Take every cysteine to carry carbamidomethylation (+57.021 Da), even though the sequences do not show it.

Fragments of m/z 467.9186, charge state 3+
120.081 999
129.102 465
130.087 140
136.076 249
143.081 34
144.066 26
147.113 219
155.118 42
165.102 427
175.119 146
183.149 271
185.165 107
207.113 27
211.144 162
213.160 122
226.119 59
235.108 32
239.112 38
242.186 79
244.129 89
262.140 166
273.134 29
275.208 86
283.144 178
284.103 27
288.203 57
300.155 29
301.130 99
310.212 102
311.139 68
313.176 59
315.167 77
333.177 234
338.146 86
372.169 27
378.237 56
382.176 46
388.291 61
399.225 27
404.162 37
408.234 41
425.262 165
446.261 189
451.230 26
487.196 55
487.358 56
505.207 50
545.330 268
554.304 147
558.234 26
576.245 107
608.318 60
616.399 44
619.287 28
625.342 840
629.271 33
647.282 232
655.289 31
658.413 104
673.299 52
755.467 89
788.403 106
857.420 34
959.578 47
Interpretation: KDCTAAPIVIADK
Confidence: 99%
Other candidates: nothing close
PTMs: only the fixed ones
Chemical formula: C60H104N16O20S
Precursor error: +0.4 ppm
Share of listed intensity explained: 36%
Cleavages seen: 11 of 12
Matched peaks:
- y1 +K, 147.113
- y2 +D, 262.140
- y3 +A, 333.177
- y4 +I, 446.261
- y5 +V, 545.330
- y6 +I, 658.413
- y7 +P, 755.467
- y7²⁺, 378.237
- b2 +KD, 244.129
- b3 +C, 404.162
- b4 +T, 505.207
- b5 +A, 576.245
- b6 +A, 647.282
- b8 +PI, 857.420
- y1-H2O, 129.102
- y1-NH3, 130.087
- y3-H2O, 315.167
- b2-H2O, 226.119
- b4-H2O, 487.196
- b5-H2O, 558.234
- b6-H2O, 629.271
- a6, 619.287
- IAD internal, 300.155
- PIV internal, 310.212
- VIAD internal, 399.225

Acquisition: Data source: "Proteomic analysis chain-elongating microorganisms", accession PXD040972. A chain-elongating enrichment culture dominated by Clostridium kluyveri was grown in batch bioreactors with ethanol as the only substrate (or with added acetate or butyrate) to test whether the catabolic stoichiometry shifts, for example to direct ethanol-to-hexanoate conversion. Whole-cell shotgun proteomics compared biomass from the inoculum with samples taken at the start of later metabolic phases of the ethanol-only batch, each injected in technical replicate. The sample: organism: Clostridium kluyveri-dominated enrichment culture; material: cell pellet; medium: mineral medium. Digestion: trypsin. Acquisition details: instrument Q Exactive, fragmentation HCD.